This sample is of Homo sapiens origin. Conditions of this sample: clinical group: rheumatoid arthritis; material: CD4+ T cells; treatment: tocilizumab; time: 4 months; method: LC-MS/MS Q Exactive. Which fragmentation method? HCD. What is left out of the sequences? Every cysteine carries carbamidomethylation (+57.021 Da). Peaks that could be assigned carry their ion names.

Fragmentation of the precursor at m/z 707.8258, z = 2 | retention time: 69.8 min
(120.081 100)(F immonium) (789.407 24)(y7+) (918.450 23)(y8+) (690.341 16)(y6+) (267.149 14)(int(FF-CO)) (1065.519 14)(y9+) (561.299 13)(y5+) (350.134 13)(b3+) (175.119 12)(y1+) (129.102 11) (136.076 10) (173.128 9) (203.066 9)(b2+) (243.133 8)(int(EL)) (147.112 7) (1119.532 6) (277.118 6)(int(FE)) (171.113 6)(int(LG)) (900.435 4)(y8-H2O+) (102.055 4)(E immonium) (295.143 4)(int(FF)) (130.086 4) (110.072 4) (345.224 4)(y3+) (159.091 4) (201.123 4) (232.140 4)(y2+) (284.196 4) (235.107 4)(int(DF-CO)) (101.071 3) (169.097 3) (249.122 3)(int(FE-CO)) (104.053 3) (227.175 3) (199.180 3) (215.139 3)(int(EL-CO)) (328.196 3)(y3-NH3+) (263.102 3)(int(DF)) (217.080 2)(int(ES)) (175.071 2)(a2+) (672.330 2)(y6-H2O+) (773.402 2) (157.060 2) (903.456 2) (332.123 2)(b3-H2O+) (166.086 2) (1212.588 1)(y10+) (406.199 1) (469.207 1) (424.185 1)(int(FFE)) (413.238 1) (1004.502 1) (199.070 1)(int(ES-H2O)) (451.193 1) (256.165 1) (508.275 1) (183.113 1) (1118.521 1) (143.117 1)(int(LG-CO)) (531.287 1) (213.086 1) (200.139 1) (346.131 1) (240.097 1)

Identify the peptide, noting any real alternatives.
SDFFEVESELGR
Probability correct: 99%

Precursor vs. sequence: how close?
Theory gives m/z 707.8279; the error is then -3.0 ppm.